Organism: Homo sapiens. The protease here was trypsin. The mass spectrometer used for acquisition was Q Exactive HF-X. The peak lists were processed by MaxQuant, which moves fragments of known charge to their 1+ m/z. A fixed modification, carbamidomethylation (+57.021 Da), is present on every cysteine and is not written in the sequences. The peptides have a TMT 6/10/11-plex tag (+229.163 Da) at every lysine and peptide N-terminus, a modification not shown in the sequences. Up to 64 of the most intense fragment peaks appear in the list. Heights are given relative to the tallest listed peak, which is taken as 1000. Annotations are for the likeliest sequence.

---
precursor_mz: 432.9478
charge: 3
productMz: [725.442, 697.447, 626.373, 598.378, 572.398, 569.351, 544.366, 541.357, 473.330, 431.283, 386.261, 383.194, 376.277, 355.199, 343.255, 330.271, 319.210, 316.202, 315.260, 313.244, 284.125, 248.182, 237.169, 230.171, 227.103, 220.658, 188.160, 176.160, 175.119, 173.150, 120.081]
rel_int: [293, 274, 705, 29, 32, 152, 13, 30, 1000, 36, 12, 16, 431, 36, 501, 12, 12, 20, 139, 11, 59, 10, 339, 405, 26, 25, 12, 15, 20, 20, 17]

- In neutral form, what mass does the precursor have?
  1295.822 Da. Working: subtract the proton mass 1.00728 from the m/z, then multiply by 3.

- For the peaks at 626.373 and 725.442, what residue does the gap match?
  The gap amounts to 99.069; the matching residue is valine (V) at residue mass 99.068.

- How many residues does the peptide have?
  8 residues in total.

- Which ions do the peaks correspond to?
  376.277 y1
473.330 y2
237.169 y2++
572.398 y3
343.255 b1
569.351 b3
626.373 b4
725.442 b5
315.260 a1
541.357 a3
598.378 a4
697.447 a5
227.103 int. PE
284.125 int. PEG
383.194 int. PEGV
230.171 cleaved tag

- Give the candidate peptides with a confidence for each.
  LPEGVVPK
How sure: 0.99
Runners-up: nothing close

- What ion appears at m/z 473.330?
  At m/z 473.330 the ion is y2, which denotes the last 2 residues (PK), charge 1+.

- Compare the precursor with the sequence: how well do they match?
  Since the calculated m/z is 432.9479, the error works out to -0.2 ppm.

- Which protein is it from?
  Large ribosomal subunit protein mL66 (MRPS18A, Q9NVS2), residues 135 to 142.

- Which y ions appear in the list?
  y1, y2 and y3.